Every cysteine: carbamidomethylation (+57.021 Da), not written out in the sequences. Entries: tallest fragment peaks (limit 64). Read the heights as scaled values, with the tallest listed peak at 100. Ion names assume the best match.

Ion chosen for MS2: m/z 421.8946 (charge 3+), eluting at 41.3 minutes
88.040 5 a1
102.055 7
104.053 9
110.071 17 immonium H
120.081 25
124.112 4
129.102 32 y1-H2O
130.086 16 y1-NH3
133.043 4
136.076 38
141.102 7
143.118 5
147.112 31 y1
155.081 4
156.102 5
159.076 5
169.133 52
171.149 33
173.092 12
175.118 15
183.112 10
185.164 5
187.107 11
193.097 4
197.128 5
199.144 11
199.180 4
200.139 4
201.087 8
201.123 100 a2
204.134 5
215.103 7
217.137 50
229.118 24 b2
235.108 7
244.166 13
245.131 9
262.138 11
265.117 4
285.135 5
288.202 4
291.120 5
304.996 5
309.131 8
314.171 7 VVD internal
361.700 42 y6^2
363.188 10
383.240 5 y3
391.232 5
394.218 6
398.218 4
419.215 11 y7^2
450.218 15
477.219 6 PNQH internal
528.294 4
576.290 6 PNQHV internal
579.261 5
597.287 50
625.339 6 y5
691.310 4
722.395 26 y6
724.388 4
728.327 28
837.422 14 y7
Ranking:
- DLVVDPNQHVK (high)
Calculated mass: 1262.6619 Da; Order taken from the database: D1-L2, N7-Q8, H9-V10

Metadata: Enzyme used for proteolysis: trypsin. Fragment spectra were generated by HCD and measured on Q Exactive HF-X.